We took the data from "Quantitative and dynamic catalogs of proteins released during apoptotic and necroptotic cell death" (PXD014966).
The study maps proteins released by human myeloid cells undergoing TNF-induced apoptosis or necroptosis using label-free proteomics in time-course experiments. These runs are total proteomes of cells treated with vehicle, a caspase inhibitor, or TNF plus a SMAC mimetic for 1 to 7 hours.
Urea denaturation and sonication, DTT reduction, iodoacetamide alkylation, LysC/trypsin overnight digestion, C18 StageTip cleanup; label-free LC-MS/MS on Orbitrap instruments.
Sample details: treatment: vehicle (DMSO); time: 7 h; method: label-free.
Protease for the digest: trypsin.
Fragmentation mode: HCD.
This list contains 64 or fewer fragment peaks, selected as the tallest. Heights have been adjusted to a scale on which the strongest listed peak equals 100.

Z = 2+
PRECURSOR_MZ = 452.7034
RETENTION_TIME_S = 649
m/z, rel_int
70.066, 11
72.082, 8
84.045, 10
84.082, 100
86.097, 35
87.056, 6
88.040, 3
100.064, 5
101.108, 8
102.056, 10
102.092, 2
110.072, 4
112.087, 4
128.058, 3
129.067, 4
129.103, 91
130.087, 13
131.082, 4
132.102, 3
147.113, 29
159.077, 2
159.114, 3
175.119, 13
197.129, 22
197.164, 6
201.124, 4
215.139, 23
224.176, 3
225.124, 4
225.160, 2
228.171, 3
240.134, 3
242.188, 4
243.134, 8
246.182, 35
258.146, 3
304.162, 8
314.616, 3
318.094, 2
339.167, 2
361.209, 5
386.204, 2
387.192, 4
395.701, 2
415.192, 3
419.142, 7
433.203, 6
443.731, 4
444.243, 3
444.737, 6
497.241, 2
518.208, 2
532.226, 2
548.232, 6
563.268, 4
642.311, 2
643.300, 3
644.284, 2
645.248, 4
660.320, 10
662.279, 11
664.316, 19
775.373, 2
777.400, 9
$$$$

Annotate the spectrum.
immonium E-18	84.045
immonium L/I	86.097
immonium N	87.056
immonium D	88.040
a(1)	102.056
immonium R-17	112.087
y(1)	175.119
a(2)	215.139
b(2)-18	225.124
b(2)	243.134
y(2)	304.162
b(3)-18	339.167
y(3)-18	415.192
y(3)	433.203
y(4)	548.232
y(5)-17	645.248
y(5)	662.279

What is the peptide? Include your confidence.
1. ELNDEER (confidence 99%)

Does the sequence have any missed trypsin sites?
No, none.